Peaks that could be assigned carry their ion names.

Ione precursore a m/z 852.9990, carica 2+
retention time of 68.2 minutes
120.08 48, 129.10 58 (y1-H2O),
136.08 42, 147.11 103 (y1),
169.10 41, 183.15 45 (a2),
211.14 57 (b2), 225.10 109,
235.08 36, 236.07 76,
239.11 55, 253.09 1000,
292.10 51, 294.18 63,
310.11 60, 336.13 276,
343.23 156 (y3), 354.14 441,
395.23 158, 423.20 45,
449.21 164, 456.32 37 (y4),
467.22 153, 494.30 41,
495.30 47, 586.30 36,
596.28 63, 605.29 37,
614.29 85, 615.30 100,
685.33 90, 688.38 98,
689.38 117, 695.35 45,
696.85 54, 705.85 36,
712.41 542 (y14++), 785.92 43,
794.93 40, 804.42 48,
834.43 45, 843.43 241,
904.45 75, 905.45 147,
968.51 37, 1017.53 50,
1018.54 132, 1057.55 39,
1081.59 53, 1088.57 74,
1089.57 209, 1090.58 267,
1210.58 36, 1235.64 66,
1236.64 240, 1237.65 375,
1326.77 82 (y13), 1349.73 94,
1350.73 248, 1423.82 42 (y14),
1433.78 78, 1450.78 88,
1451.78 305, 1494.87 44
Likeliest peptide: LPAPPSGQTTSLVLPVK, strong
Chemical formula: C78H133N19O23 | Calculated monoisotopic mass: 1703.9822 Da | Share of listed intensity explained: 14% | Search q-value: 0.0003 | From protein: TonB family protein (Pden_0725, A1AZZ3) | Position in protein: 262-278 | Organism: Paracoccus denitrificans | Precursor neutral mass: 1703.983 Da | Order not fixed by the main ion series: L1-P2, P5-V13, P15-V16
Further peaks fit a co-eluting peptide: DHTLFALTDGHVTFK, charge 2, m/z 851.43; its peaks: b2 253.09, y2 294.18, b3 354.14, y3 395.23, b4 467.22, y4 494.30, b5 614.29, b6 685.33, y6 688.38, y8 904.45, y9 1017.53, y10 1088.57, y11 1235.64

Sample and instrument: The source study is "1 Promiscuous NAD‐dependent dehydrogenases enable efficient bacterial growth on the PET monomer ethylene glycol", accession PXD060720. Sample species: Paracoccus denitrificans SD1. Conditions of this sample: material: cells. Protease used: trypsin. Mass spectrometer Orbitrap Exploris 480, fragmentation HCD.